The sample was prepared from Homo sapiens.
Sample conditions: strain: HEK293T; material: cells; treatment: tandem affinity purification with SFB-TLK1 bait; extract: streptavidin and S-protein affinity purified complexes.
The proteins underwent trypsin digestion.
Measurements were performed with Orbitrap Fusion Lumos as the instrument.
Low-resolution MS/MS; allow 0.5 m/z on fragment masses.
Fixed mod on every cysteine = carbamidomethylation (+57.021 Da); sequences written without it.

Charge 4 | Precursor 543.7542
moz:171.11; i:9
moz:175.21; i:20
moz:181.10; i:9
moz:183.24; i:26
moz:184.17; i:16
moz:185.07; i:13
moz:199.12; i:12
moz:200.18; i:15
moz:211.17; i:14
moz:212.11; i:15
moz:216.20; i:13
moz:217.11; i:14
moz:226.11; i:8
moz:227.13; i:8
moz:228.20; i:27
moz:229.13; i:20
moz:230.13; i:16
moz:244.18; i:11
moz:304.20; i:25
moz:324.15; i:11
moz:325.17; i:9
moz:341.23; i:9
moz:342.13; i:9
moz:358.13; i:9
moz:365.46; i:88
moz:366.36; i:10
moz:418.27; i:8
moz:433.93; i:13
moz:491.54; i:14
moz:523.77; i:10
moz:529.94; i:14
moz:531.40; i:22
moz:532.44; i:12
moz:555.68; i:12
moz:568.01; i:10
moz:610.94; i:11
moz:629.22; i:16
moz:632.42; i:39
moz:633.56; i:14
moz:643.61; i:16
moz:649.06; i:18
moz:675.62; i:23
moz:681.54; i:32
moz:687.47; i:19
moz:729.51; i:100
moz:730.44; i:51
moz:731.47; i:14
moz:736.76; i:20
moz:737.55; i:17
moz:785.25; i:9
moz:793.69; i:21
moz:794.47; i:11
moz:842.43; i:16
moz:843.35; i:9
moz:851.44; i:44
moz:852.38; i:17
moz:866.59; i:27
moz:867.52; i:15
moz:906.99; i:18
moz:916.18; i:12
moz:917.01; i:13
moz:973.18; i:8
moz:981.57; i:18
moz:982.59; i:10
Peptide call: INNEDNSQFKDHPTLN[Deamidated]ER
Reliability: 30%
Other contenders: INNEDN[Deamidated]SQFKDHPTLNER (20%); INNEDNSQ[Deamidated]FKDHPTLNER (20%)
Precursor neutral mass: 2170.988 Da
Annotation under the best match: y1+ at 175.21; a2+ at 200.18; b2-NH3+ at 211.17; b2+ at 228.20; y2+ at 304.20; b3-H2O+ at 324.15; y14++ at 851.44; y15++ at 916.18; y16++ at 973.18